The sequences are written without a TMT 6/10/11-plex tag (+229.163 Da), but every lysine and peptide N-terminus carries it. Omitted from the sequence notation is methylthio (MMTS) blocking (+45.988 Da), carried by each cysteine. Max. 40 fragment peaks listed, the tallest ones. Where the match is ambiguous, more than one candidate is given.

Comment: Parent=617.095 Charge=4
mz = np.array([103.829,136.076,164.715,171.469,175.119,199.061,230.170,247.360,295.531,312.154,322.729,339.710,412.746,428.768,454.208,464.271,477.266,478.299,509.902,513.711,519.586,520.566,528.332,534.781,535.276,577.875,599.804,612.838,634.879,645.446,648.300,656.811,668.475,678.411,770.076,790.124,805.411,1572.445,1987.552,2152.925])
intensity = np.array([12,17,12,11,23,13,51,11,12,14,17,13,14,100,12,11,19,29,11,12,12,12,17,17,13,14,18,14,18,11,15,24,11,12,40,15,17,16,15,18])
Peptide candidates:
- GKPDVVVN(deam)EDEEYKR (prob. 0.95)
Formula: C100[13C]12H180N23[15N]3O35; Explained intensity: 56%; Protein's organism: Oryctolagus cuniculus; Neutral mass: 2464.351 Da
Fragment annotation:
m/z 136.08: immonium Y
m/z 175.12: y1
m/z 230.17: tag ion
m/z 312.15: int(PDV)
m/z 322.73: b2^2
m/z 339.71: y3-17^2
m/z 412.75: y4^2
m/z 428.77: b4^2
m/z 477.27: y5^2
m/z 478.30: b5^2
m/z 534.78: y6^2
m/z 612.84: precursor-17^4
m/z 634.88: b8^2
m/z 648.30: y8-17^2
m/z 656.81: y8^2
m/z 678.41: y3-17
m/z 805.41: y11^2

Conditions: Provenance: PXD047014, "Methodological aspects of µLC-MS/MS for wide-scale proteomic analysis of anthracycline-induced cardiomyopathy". Organism(s): Oryctolagus cuniculus. Recorded for this sample: strain: New Zealand White; material: left ventricular myocardium; tmt channels: daunorubicin-treated and saline control, 3 animals each. Proteolytic enzyme: trypsin. These are HCD spectra acquired on Q Exactive.